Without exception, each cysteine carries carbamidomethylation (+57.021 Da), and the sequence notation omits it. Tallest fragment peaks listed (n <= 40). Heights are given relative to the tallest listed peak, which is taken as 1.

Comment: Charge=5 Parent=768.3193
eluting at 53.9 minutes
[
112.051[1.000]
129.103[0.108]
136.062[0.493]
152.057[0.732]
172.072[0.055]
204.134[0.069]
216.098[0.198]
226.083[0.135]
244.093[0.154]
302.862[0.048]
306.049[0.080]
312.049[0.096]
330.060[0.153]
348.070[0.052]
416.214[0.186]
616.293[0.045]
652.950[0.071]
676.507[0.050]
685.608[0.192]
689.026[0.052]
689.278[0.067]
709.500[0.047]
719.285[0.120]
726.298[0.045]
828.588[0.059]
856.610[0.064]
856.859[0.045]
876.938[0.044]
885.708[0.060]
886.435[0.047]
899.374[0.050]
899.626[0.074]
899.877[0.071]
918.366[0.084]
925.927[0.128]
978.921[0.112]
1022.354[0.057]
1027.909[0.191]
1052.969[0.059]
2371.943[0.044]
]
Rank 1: NEGNLENEGKPEDEVEPDDEGKS(+79.97)DEEEKPDAEGK (low)
Peaks accounted for:
[
112.051[1.000] <none>
129.103[0.108] <y1-H2O>
136.062[0.493] <none>
152.057[0.732] <none>
172.072[0.055] <none>
204.134[0.069] <y2>
216.098[0.198] <a2>
226.083[0.135] <b2-H2O>
244.093[0.154] <b2>
302.862[0.048] <none>
306.049[0.080] <none>
312.049[0.096] <none>
330.060[0.153] <none>
348.070[0.052] <none>
416.214[0.186] <none>
616.293[0.045] <y6>
652.950[0.071] <none>
676.507[0.050] <none>
685.608[0.192] <y18^3>
689.026[0.052] <none>
689.278[0.067] <none>
709.500[0.047] <none>
719.285[0.120] <none>
726.298[0.045] <none>
828.588[0.059] <none>
856.610[0.064] <none>
856.859[0.045] <none>
876.938[0.044] <none>
885.708[0.060] <none>
886.435[0.047] <none>
899.374[0.050] <none>
899.626[0.074] <none>
899.877[0.071] <none>
918.366[0.084] <y24^3>
925.927[0.128] <none>
978.921[0.112] <y18-H3PO4^2>
1022.354[0.057] <none>
1027.909[0.191] <y18^2>
1052.969[0.059] <none>
2371.943[0.044] <none>
]

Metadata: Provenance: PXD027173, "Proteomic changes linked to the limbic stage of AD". The origin of the sample is Homo sapiens. The sample was digested using trypsin. The spectra come from Q Exactive HF, and fragmentation was by HCD.